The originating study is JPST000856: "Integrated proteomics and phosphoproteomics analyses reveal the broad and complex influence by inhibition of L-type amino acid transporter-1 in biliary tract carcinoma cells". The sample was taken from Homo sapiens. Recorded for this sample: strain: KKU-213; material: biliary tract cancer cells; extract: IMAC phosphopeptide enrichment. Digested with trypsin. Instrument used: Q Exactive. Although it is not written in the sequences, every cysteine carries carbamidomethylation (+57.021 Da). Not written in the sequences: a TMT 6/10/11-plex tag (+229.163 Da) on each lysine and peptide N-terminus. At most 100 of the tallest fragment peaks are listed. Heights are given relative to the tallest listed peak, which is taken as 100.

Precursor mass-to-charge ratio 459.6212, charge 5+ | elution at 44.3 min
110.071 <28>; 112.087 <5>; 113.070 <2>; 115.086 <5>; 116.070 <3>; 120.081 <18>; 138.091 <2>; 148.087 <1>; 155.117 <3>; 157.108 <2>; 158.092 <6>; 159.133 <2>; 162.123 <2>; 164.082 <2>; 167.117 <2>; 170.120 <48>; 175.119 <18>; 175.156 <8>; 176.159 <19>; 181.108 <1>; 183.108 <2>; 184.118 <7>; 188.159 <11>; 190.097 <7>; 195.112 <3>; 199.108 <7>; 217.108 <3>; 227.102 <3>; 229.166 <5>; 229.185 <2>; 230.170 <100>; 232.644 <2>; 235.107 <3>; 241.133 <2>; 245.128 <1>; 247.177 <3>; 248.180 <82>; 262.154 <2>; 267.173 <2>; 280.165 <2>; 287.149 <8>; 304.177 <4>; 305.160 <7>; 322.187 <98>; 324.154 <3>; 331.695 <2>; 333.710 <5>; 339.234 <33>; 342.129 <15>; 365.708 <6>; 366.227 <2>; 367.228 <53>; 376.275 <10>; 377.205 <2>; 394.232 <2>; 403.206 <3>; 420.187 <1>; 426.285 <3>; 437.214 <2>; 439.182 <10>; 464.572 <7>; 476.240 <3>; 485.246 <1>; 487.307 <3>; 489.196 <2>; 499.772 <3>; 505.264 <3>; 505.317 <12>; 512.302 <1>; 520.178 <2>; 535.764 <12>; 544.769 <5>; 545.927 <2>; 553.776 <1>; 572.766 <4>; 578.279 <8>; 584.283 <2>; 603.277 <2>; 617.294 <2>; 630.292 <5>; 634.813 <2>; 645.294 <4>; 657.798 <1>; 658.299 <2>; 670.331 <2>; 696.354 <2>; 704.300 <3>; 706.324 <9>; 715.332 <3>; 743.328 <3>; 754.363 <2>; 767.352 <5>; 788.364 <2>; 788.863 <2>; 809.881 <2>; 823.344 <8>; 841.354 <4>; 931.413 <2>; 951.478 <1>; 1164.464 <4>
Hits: {"HPASEAEIQPQT(+79.97)QVT(+79.97)LR": "90%"}
Formula: C89[13C]4H155N26[15N]O36P2
Species: Homo sapiens
Precursor neutral mass: 2293.070 Da
Order taken from the database: A3-E7, I8-Q11, T12-L16
Marked peaks:
- 230.170: tag ion
- 367.228: b(1)
- 339.234: a(1)
- 110.071: Imm-H
- 175.119: y(1)
- 439.182: y(6)²⁺
- 184.118: b(1)²⁺
- 158.092: y(1)-NH3
- 112.087: Imm-R-NH3
- 476.240: b(7)²⁺
- 232.644: b(2)²⁺
- 157.108: y(1)-H2O
- 951.478: b(7)